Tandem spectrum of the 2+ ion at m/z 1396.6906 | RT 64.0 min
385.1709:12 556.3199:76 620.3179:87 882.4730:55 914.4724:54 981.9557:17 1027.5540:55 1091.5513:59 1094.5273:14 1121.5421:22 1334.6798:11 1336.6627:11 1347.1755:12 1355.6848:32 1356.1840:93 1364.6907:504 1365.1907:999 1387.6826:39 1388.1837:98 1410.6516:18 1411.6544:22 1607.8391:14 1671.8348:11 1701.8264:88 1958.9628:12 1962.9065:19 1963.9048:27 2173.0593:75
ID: VMGFIGGTSDRPAPISDKEVDAIM[Oxidation]NR
Probability correct: 0.90
Mods: oxidation on M24
Elemental formula: C118H194N34O40S2
Theoretical neutral mass: 2791.3633 Da
Share of listed intensity explained: 89%
Backbone bonds with an ion: 6 of 25
Stretches of unproven order: V1-G6, G7-D10, P12-D17, K18-E19, V20-D21, A22-R26
Peak annotations: 1365.1907 is p-CH4SO++ 13C, 1364.6907 is p-CH4SO++, 1388.1837 is p-NH3++, 1701.8264 is b17, 620.3179 is y5, 556.3199 is y5-CH4SO, 2173.0593 is b21, 1091.5513 is y9, 882.4730 is y16-CH4SO++, 1027.5540 is y9-CH4SO, 914.4724 is y16++, 1387.6826 is p-H2O++, 1121.5421 is b11, 1094.5273 is y20++, 1607.8391 is y15-CH4SO, 1958.9628 is b19, 1671.8348 is y15

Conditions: For digestion, trypsin was used. These are HCD spectra acquired on Q Exactive HF.